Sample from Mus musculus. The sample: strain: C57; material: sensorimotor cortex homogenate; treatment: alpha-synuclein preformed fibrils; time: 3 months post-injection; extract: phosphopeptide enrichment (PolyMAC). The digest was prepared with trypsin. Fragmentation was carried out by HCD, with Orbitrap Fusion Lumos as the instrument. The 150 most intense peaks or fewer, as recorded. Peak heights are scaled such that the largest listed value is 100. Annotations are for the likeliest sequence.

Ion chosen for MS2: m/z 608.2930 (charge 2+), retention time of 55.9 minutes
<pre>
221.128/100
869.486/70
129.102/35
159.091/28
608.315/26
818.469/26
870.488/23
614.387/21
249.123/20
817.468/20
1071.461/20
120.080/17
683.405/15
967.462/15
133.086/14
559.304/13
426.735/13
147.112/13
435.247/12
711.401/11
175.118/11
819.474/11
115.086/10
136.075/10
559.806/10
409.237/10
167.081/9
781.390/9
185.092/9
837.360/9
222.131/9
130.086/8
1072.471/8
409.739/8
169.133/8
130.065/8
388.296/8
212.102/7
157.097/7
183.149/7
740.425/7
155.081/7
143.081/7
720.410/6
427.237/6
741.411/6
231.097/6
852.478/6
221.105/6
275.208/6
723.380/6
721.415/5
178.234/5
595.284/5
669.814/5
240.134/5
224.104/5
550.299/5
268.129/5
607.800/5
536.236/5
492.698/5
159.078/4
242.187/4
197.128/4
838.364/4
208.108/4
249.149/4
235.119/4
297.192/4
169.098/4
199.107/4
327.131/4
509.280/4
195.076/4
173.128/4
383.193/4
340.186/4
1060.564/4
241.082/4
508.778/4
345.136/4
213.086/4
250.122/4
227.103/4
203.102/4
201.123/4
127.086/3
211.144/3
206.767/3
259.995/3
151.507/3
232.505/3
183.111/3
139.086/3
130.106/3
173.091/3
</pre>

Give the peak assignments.
120.080 immonium F, 129.102 y1-H2O, 130.086 y1-NH3, 130.106 y1-H2O+i, 147.112 y1, 159.091 immonium W, 199.107 int(PE-CO), 221.128 a2, 222.131 a2+i, 227.103 int(PE), 242.187 int(LK), 249.123 b2, 275.208 y2, 340.186 int(PEL), 388.296 y3, 435.247 y7-H3PO4²⁺, 508.778 y8-H3PO4²⁺, 509.280 y8-H3PO4²⁺+i, 559.304 precursor-H3PO4²⁺, 559.806 precursor-H3PO4²⁺+i, 614.387 y5, 683.405 y6-H3PO4, 781.390 y6, 869.486 y7-H3PO4, 870.488 y7-H3PO4+i, 967.462 y7

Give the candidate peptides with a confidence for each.
TFWS(+79.97)PELKK
Match confidence: near certain

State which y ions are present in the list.
y1, y2, y3, y5, y6 and y7.

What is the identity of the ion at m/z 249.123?
m/z 249.123 is identified as b2, representing the first 2 residues (TF), charge 1+.